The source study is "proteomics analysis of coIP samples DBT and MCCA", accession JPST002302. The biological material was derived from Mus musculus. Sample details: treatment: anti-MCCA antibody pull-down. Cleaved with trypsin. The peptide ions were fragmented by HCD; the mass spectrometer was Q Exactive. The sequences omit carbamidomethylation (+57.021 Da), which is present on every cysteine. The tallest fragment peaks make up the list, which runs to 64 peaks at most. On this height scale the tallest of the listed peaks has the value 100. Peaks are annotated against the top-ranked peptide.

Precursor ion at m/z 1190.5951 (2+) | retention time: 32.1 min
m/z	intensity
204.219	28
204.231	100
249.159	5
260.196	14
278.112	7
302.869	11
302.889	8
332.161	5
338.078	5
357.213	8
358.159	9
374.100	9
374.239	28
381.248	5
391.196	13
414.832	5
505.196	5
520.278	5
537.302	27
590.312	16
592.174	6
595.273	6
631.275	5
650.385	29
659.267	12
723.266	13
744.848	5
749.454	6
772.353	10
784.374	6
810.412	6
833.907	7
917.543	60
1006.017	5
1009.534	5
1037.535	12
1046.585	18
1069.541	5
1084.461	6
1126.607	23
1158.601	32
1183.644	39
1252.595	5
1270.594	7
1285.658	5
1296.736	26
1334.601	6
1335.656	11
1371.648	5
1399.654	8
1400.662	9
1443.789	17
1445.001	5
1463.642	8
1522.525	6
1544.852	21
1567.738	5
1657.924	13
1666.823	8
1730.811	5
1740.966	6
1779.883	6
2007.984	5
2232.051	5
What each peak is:
- y(2), 260.20
- y(3), 374.24
- y(4), 537.30
- y(5), 650.39
- y(6), 749.45
- y(8), 917.54
- y(9), 1046.59
- y(10), 1183.64
- y(11), 1296.74
- y(12), 1443.79
- y(13), 1544.85
- y(14), 1657.92
- y(18)^2, 1069.54
- b(3), 358.16
- b(4), 505.20
- b(6), 723.27
- b(9), 1084.46
- b(11), 1334.60
- b(12), 1463.64
- b(15), 1730.81
- y(3)-17, 357.21
- y(4)-17, 520.28
- y(15)-64, 1740.97
- y(18)-64^2, 1037.54
- b(6)-64, 659.27
- b(7)-64, 772.35
- b(12)-64, 1399.65
- b(14)-64, 1567.74
- b(16)-64, 1779.88
- precursor-64^2, 1158.60
- YN internal, 278.11
- AM[+15.9949]L internal, 332.16
- PAVL internal, 381.25
- LYN internal, 391.20
- b(12)-64 isotope, 1400.66
Best candidate: IEDM[+15.9949]AM[+15.9949]LTFLHEPAVLYNLK
Assignment confidence: 0.99
Next best: none found
Mods: oxidation on M4 and oxidation on M6; Chemical formula: C108H170N24O32S2; Matched intensity: 61%; Precursor neutral mass: 2379.176 Da; Residues whose order the peaks leave open: I1-E2, A5-M6, P13-A14, L19-K20